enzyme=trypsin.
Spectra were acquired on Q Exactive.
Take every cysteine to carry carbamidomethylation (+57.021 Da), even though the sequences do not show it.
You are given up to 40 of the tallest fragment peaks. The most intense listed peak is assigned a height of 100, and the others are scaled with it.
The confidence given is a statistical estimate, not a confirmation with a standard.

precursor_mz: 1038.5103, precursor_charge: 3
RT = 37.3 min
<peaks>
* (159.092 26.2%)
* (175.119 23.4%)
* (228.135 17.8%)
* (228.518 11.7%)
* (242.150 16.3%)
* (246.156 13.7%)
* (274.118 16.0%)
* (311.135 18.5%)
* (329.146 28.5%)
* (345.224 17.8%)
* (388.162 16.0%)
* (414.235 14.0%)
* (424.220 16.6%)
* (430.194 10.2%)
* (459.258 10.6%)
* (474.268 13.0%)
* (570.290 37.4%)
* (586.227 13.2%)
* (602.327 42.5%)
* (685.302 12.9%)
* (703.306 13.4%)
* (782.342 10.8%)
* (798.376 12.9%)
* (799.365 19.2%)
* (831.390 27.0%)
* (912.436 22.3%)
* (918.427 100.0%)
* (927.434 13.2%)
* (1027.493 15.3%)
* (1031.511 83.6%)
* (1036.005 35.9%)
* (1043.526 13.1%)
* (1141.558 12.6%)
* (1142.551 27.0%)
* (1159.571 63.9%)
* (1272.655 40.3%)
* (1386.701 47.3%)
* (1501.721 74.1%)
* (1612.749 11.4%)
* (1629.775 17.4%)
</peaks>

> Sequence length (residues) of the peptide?
It has 28 residues.

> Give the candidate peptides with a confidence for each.
ISWNSEVQVPSGSLQN(deam)NIQLSNDQEVAR
Probability: 90%
Alternatives: ISWNSEVQVPSGSLQNN(deam)IQLSNDQEVAR (10%)

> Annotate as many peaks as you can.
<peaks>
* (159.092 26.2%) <imm(W)>
* (175.119 23.4%) <y1>
* (228.135 17.8%) <int. VQ>
* (228.518 11.7%) <unassigned>
* (242.150 16.3%) <int. LQ>
* (246.156 13.7%) <y2>
* (274.118 16.0%) <int. SW>
* (311.135 18.5%) <unassigned>
* (329.146 28.5%) <int. PSGS>
* (345.224 17.8%) <y3>
* (388.162 16.0%) <int. SWN>
* (414.235 14.0%) <unassigned>
* (424.220 16.6%) <unassigned>
* (430.194 10.2%) <int. NSEV>
* (459.258 10.6%) <unassigned>
* (474.268 13.0%) <y4>
* (570.290 37.4%) <int. PSGSLQ>
* (586.227 13.2%) <unassigned>
* (602.327 42.5%) <y5>
* (685.302 12.9%) <unassigned>
* (703.306 13.4%) <unassigned>
* (782.342 10.8%) <unassigned>
* (798.376 12.9%) <b7-H2O>
* (799.365 19.2%) <b7-NH3>
* (831.390 27.0%) <y7>
* (912.436 22.3%) <unassigned>
* (918.427 100.0%) <y8>
* (927.434 13.2%) <unassigned>
* (1027.493 15.3%) <y19-NH3 2+>
* (1031.511 83.6%) <y9>
* (1036.005 35.9%) <y19 2+>
* (1043.526 13.1%) <unassigned>
* (1141.558 12.6%) <y10-H2O>
* (1142.551 27.0%) <y10-NH3>
* (1159.571 63.9%) <y10>
* (1272.655 40.3%) <y11>
* (1386.701 47.3%) <y12>
* (1501.721 74.1%) <y13>
* (1612.749 11.4%) <y14-NH3>
* (1629.775 17.4%) <y14>
</peaks>

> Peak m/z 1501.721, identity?
m/z: 1501.721 | Ion: y13 | Description: the last 13 residues (NNIQLSNDQEVAR), charge 1+

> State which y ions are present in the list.
y1, y2, y3, y4, y5, y7, y8, y9, y10, y11, y12, y13, y14 and y19.

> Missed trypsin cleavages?
No.